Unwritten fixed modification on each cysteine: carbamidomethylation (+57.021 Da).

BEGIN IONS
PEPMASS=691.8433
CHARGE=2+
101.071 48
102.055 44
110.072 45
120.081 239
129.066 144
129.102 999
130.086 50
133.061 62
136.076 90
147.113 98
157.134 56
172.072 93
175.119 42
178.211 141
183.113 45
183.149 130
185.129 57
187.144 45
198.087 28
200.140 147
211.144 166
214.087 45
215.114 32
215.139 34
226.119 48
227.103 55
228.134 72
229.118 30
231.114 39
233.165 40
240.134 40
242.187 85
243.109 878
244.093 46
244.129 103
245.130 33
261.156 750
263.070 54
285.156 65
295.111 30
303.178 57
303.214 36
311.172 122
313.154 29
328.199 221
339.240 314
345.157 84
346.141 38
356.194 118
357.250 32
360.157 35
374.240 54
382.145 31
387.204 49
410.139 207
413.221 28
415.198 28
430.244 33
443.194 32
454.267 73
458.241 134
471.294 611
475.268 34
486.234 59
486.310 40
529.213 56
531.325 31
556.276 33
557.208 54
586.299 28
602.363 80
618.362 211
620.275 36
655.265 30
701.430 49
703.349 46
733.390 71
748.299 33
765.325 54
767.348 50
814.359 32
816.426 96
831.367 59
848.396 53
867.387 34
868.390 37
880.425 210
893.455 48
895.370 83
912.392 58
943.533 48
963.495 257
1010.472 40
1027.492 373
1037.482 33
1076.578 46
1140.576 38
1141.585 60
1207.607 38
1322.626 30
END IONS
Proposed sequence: AGNLFM[+15.9949]DFPIKN
Assignment confidence: high
Lower-ranked matches: none
Mass error: +1.5 ppm
Explained intensity: 64%
Observed mass: 1381.672 Da
Order taken from the database: A1-G2
Peak assignments:
133.061  y1
261.156  y2
374.240  y3
471.294  y4
618.362  y5
733.390  y6
880.425  y7
1027.492  y8
1140.576  y9
129.066  b2
243.109  b3
356.194  b4
765.325  b7
912.392  b8
244.129  y2-NH3
454.267  y4-NH3
816.426  y7-CH4SO
963.495  y8-CH4SO
1010.472  y8-NH3
1076.578  y9-CH4SO
486.234  b5-NH3
586.299  b6-CH4SO
748.299  b7-NH3
848.396  b8-CH4SO
895.370  b8-NH3
101.071  a2
215.114  a3
328.199  a4
172.072  internal GN
183.149  internal PI-CO
200.140  internal NL-CO
211.144  internal PI
228.134  internal NL
242.187  internal IK
245.130  internal FP
263.070  internal M[+15.9949]D
285.156  internal GNL
295.111  internal FM[+15.9949]
339.240  internal PIK
360.157  internal DFP
410.139  internal FM[+15.9949]D
486.310  internal FPIK
557.208  internal FM[+15.9949]DF
120.081  F immonium

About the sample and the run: Sample organism: Borreliella burgdorferi. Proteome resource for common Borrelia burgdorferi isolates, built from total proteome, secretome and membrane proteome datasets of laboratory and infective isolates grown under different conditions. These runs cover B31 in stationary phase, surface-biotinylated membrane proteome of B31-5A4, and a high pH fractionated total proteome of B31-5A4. The sample: run type: fraction series; strain: B31-5A4; extract: total proteome, high pH reversed-phase fractionation; fraction: fraction 10.